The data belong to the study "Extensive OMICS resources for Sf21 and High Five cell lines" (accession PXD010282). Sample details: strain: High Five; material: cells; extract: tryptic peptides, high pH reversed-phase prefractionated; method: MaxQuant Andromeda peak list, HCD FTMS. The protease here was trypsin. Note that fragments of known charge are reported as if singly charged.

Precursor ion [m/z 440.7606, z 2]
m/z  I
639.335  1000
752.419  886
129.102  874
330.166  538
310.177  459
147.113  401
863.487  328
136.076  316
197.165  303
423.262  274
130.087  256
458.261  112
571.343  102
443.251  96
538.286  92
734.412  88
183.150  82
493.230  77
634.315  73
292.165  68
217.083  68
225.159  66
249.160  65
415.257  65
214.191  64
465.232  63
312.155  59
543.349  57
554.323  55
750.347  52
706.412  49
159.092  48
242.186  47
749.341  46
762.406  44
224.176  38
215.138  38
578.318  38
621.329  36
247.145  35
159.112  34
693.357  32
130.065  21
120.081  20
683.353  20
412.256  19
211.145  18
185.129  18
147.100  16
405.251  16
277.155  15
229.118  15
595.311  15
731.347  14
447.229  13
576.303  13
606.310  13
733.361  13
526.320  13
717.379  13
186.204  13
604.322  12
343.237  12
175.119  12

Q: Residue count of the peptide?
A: 7 residues long.

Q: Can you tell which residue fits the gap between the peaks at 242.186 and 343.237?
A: The difference is 101.051, which corresponds to threonine (T), residue mass 101.048.

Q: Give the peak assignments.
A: y1-H2O (129.102); y1-NH3 (130.087); Imm-Y (136.076); y1 (147.113); a2 (214.191); internal IT (215.138); internal TD (217.083); b2-H2O (224.176); b2-NH3 (225.159); internal DL (229.118); b2 (242.186); internal LY-CO (249.160); internal LY (277.155); y2-H2O (292.165); y2 (310.177); internal ITD-H2O (312.155); internal ITD (330.166); b3 (343.237); y3-H2O (405.251); y3 (423.262); internal ITDL (443.251); b4 (458.261); internal TDLY (493.230); y4 (538.286); a5 (543.349); b5-NH3 (554.323); b5 (571.343); y5-H2O (621.329); y5 (639.335); a6 (706.412); b6-NH3 (717.379); b6 (734.412); y6 (752.419)

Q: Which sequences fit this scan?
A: KITDLYK
Confidence in the match: confident
Close rivals: -

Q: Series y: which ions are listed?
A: y1, y2, y3, y4, y5 and y6.

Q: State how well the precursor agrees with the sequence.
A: Theoretical m/z 440.7606; mass error +0.1 ppm.